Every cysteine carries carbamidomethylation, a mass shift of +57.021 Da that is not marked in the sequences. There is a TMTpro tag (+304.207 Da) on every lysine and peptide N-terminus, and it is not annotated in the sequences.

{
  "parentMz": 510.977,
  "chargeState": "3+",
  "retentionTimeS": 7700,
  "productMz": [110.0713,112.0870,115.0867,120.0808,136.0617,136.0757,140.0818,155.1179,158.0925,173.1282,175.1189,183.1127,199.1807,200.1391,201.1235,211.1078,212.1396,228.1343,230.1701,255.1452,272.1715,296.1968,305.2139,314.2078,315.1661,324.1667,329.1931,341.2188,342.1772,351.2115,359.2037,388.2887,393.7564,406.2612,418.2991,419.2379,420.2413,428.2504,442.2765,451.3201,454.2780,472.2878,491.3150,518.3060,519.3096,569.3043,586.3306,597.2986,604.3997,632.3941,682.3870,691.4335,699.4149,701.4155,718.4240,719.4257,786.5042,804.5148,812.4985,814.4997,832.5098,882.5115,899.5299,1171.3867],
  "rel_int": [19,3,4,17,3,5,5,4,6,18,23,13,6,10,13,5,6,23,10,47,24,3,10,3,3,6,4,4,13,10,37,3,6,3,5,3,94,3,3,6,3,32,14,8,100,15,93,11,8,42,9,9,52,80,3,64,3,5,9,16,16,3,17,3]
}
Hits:
- DVLSLLNLSPR | confident
Mods: only the fixed ones | Elemental formula: C62[13C]7H120N16[15N]2O20 | Monoisotopic mass: 1529.9102 Da | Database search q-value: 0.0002 | From protein: Tetratricopeptide repeat protein 28 (TTC28, Q96AY4) | Protein's organism: Homo sapiens
Peak annotations: 112.09 -> immonium R-NH3; 158.09 -> y1-NH3; 173.13 -> internal-LS-CO; 175.12 -> y1; 183.11 -> internal-LS-H2O; 201.12 -> internal-LS; 228.13 -> y4-NH3++; 255.15 -> y2-NH3; 272.17 -> y2; 296.20 -> internal-LSL-H2O; 305.21 -> intact tag; 314.21 -> internal-LSL; 315.17 -> internal-NLS; 341.22 -> internal-LLN; 342.18 -> y3-NH3; 359.20 -> y3; 420.24 -> b1; 428.25 -> internal-SLLN; 454.28 -> y4-H2O; 472.29 -> y4; 491.32 -> a2; 519.31 -> b2; 569.30 -> y5-NH3; 586.33 -> y5; 604.40 -> a3; 632.39 -> b3; 682.39 -> y6-NH3; 691.43 -> a4; 699.41 -> y6; 701.42 -> b4-H2O; 719.43 -> b4; 804.51 -> a5; 812.50 -> y7; 814.50 -> b5-H2O; 832.51 -> b5; 882.51 -> y8-NH3; 899.53 -> y8

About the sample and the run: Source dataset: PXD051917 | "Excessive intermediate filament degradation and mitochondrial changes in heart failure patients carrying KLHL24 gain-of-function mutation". The sample was prepared from Homo sapiens. Peptides were generated by digestion with trypsin. The fragmentation method was HCD, and the measurements were made on Orbitrap Exploris 480.